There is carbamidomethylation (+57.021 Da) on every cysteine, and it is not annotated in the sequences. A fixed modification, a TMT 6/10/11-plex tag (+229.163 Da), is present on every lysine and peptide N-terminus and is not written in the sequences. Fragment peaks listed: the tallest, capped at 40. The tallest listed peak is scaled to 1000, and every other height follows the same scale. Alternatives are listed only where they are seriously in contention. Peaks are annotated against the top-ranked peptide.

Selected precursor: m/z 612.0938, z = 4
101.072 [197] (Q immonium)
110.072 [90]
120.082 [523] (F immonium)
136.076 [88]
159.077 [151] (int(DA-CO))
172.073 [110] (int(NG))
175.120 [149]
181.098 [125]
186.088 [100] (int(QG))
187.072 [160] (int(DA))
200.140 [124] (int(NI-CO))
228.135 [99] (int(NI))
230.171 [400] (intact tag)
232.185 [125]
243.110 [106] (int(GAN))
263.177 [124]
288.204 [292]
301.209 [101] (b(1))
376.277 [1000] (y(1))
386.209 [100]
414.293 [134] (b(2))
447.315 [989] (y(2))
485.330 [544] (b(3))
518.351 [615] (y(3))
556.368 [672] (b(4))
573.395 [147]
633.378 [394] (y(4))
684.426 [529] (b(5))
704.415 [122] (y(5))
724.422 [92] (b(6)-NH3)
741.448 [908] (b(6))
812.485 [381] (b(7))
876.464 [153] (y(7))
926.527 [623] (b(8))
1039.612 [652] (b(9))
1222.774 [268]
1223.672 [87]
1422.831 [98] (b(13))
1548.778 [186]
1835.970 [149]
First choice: ALAAQGANIIVNGFGDADAAK
ID confidence: very strong, 99%
Close rivals: none
Monoisotopic mass: 2444.3429 Da
Precursor mass error: +1.3 ppm
Explained intensity: 84%
Bond coverage: 16 of 20
Protein: D-beta-hydroxybutyrate dehydrogenase (hbdH1, Q9X6U2)
Protein positions: 23-43
Measured neutral mass: 2444.346 Da

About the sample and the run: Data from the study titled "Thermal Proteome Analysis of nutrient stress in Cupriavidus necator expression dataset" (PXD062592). Taxon: Cupriavidus necator H16. Experimental condition: strain: H16; material: cells. The protease used was trypsin. Data acquired on Q Exactive. Fragment peaks have been charge-reduced to 1+ wherever their charge could be determined.